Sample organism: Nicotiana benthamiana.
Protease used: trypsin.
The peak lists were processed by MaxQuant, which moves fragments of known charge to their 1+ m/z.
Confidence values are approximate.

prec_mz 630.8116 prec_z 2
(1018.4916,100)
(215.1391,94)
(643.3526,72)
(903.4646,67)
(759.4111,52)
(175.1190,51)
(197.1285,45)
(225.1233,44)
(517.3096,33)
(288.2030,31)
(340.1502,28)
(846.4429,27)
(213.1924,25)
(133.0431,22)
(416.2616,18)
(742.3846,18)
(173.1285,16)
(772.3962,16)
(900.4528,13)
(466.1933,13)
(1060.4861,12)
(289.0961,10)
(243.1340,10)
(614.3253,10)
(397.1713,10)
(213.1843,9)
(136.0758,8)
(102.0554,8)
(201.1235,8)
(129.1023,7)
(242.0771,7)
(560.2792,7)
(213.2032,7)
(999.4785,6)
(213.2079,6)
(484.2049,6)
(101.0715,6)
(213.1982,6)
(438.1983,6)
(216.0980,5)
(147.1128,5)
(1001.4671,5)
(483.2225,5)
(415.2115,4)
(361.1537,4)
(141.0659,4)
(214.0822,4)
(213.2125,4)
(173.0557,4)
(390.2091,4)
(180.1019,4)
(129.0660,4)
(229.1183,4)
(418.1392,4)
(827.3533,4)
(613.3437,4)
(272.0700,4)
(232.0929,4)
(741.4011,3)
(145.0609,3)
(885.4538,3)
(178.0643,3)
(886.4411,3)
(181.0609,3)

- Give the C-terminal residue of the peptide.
  Arginine, i.e. R.

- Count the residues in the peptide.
  The peptide has 11 residues.

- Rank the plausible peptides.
  1. ELDGSQNTQIR | near certain, 99%

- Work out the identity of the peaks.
  101.0715 imm Q; 102.0554 a_1; 145.0609 internal-GS; 173.0557 internal-DG; 175.1190 y_1; 201.1235 internal-LD-CO; 215.1391 a_2; 216.0980 internal-SQ; 225.1233 b_2-H2O; 229.1183 internal-LD; 243.1340 b_2; 288.2030 y_2; 340.1502 b_3-H2O; 397.1713 b_4-H2O; 415.2115 y_7-NH3^2; 416.2616 y_3; 484.2049 b_5-H2O; 517.3096 y_4; 613.3437 y_5-H2O; 614.3253 y_5-NH3; 741.4011 y_6-H2O; 742.3846 y_6-NH3; 759.4111 y_6; 827.3533 b_8-H2O; 846.4429 y_7; 885.4538 y_8-H2O; 886.4411 y_8-NH3; 903.4646 y_8; 1001.4671 y_9-NH3; 1018.4916 y_9

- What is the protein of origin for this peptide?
  Agmatine coumaroyltransferase-2-like (LOC104228407, A0A1U7WKS9, Nicotiana sylvestris), residues 268 to 278; the same sequence is also encoded elsewhere (other genes: 2).

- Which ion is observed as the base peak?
  m/z 1018.4916: y_9, the last 9 residues (DGSQNTQIR), charge 1+.